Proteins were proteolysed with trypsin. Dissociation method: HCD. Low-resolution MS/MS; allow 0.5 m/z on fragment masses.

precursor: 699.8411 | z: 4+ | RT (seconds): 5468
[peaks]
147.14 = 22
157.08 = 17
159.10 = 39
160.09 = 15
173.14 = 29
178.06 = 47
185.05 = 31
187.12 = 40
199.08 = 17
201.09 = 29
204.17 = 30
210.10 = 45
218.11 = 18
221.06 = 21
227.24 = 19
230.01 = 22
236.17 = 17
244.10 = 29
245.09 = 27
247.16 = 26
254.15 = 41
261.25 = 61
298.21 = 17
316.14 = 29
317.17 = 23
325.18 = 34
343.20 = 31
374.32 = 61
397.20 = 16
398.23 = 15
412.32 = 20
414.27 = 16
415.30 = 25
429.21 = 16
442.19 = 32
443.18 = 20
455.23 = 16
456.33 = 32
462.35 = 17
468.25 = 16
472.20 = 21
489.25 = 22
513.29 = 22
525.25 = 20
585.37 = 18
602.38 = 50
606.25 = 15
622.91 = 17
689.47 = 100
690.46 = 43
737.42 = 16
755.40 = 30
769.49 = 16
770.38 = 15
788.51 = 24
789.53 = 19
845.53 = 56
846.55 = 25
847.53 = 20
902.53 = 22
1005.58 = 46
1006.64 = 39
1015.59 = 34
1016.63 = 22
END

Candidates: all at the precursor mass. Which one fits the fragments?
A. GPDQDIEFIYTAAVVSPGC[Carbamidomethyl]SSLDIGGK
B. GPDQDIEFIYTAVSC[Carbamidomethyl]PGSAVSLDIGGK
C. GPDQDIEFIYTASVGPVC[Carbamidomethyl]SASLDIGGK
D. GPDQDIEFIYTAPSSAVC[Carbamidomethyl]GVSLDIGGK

Result: D, GPDQDIEFIYTAPSSAVC[Carbamidomethyl]GVSLDIGGK.

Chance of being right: 0.99
Fragment assignments: y1 147.14, y2 204.17, y3 261.25, y4 374.32, y5 489.25, y6 602.38, y7 689.47, y8 788.51, y9 845.53, y10 1005.58, b5 513.29, b7 755.40, b8 902.53, b9 1015.59, y6-NH3 585.37, b7-H2O 737.42, y7 isotope 690.46, y9 isotope 846.55, b9 isotope 1016.63